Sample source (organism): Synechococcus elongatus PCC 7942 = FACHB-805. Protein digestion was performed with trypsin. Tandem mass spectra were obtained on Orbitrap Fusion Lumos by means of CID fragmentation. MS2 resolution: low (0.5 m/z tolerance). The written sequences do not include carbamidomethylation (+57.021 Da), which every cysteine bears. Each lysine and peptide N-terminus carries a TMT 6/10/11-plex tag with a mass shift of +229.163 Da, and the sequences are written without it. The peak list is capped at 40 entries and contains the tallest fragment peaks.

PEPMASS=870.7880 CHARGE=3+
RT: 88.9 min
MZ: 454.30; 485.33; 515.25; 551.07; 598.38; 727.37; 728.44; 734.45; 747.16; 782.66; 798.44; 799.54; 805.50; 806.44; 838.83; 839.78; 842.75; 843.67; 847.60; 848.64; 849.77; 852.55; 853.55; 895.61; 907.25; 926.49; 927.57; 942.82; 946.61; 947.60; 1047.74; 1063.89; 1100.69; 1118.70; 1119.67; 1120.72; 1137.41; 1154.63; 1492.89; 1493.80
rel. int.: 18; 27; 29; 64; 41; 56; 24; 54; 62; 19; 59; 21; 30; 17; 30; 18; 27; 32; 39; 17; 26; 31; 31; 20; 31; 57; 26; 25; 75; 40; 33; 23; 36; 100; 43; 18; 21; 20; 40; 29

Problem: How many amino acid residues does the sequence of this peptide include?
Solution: 22 residues in total.

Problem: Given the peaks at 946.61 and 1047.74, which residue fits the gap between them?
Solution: Peak-to-peak difference 101.13; matches threonine (T), residue mass 101.05.

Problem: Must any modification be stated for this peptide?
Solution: The answer is yes: oxidation on M20.

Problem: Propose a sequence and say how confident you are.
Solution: CSASVLVTAPLQDLGAAELM[Oxidation]YR
Reliability: very high

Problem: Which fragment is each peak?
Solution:
485.33 → y3
598.38 → y4
727.37 → y5
728.44 → y5 M+1
734.45 → b5
747.16 → y13++
782.66 → y14++
798.44 → y6
799.54 → y6 M+1
847.60 → b6
848.64 → b6 M+1
907.25 → b16++
926.49 → y8
927.57 → y8 M+1
942.82 → b17++
946.61 → b7
947.60 → b7 M+1
1047.74 → b8
1063.89 → b19++
1100.69 → b9-H2O
1118.70 → b9
1119.67 → b9 M+1
1137.41 → b20++
1154.63 → y10
1492.89 → y13
1493.80 → y13 M+1

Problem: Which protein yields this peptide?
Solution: Transcriptional regulator, GntR family (Synpcc7942_0090, Q31S47), residues 134 to 155.

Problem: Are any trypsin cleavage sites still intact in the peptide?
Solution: Missed cleavages: none.

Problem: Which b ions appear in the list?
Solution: b5, b6, b7, b8, b9, b16, b17, b19 and b20.